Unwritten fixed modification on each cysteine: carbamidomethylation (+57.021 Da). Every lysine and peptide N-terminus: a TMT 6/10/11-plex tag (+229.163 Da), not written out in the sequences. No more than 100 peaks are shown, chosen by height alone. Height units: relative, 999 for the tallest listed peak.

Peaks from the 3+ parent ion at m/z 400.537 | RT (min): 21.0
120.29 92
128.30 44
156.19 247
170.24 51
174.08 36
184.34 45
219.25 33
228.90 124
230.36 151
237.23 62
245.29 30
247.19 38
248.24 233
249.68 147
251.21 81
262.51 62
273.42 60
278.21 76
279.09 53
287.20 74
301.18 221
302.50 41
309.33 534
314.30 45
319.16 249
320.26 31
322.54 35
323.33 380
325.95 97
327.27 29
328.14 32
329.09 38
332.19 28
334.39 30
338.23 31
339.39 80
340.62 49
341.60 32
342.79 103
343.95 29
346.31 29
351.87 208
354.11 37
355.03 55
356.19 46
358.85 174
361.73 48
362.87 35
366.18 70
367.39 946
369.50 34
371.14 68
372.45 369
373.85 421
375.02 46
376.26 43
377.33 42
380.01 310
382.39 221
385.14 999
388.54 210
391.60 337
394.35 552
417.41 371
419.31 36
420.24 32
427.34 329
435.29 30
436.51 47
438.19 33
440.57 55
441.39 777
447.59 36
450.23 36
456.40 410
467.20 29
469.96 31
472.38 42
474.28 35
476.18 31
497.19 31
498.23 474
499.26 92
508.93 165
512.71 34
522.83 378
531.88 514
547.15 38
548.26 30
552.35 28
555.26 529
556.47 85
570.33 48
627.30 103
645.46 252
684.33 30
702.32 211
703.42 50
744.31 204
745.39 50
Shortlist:
  HMFVHYH (99%)
Mods: only the fixed ones
Formula: C54[13C]4H79N14[15N]O11S
Source protein: Mitogen-activated protein kinase kinase kinase 2 (MAP3K2, Q9Y2U5)
Protein's organism: Homo sapiens
Explained peaks: 156.19: y1, 319.16: y2, 456.40: y3, 228.90: y3++, 555.26: y4, 702.32: y5, 351.87: y5++, 417.41: y6++, 367.39: b1, 498.23: b2, 249.68: b2++, 645.46: b3, 323.33: b3++, 744.31: b4, 441.39: b5++, 522.83: b6++, 301.18: y2-H2O, 627.30: b3-H2O, 339.39: a1, 120.29: F immonium, 499.26: b2 isotope, 703.42: y5 isotope, 745.39: b4 isotope

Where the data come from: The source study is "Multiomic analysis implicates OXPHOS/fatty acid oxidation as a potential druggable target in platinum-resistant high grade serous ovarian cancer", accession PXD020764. Species sampled: Homo sapiens. Cell lysates digested, acetyl-lysine peptides enriched with an antibody, TMT-10plex labelled with a pooled bridge channel, analysed by LC-MS/MS on an Orbitrap Fusion. Sample conditions: material: cells; health: high grade serous ovarian cancer; extract: acetyl-lysine peptide enrichment (acetylome); multiplexed conditions: cell line pairs (platinum-sensitive and resistant), carboplatin 8 h, 24 h or vehicle, plus bridge channel. Proteolysis: trypsin. Recorded with CID fragmentation (instrument: Orbitrap Fusion). MS2 resolution: low (0.5 m/z tolerance).